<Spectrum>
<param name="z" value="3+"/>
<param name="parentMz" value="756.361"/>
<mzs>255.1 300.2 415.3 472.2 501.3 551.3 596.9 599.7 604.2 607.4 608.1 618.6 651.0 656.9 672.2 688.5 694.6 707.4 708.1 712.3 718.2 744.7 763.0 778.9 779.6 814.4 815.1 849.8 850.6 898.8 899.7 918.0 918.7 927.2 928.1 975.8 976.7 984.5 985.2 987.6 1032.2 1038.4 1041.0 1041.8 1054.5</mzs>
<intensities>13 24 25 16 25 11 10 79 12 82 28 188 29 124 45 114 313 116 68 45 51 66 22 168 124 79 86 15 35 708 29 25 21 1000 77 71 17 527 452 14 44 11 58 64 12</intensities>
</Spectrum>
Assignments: 300.2 = b(3); 415.3 = b(4); 472.2 = b(5); 501.3 = y(4); 607.4 = y(10)++; 618.6 = y(17)+++; 656.9 = y(18)+++; 688.5 = y(19)-H2O+++; 694.6 = y(19)+++; 707.4 = y(12)++; 718.2 = y(20)+++; 778.9 = y(13)++; 814.4 = y(14)++; 898.8 = y(16)++; 918.0 = y(17)-H2O++; 927.2 = y(17)++; 984.5 = y(18)++; 987.6 = y(8); 1032.2 = y(19)-H2O++; 1041.0 = y(19)++; 1054.5 = b(11)
Top candidate: DALDGPAAE(me)AEPEHSFDGLRR
Confidence: fairly confident
Alternative assignments: none found
Mods: methylation on E9; Monoisotopic mass: 2266.0614 Da; Backbone bonds with an ion: 11 of 20; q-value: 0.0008; Protein's organism: Homo sapiens; Neutral mass: 2266.061 Da

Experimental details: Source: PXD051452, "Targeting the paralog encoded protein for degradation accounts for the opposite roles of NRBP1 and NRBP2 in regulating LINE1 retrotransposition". This one is from Homo sapiens. The sample: strain: MCF-7; material: cells; extract: immunoprecipitate, in-gel trypsin digest. Proteins were digested with trypsin. MS2 resolution: low (0.5 m/z tolerance).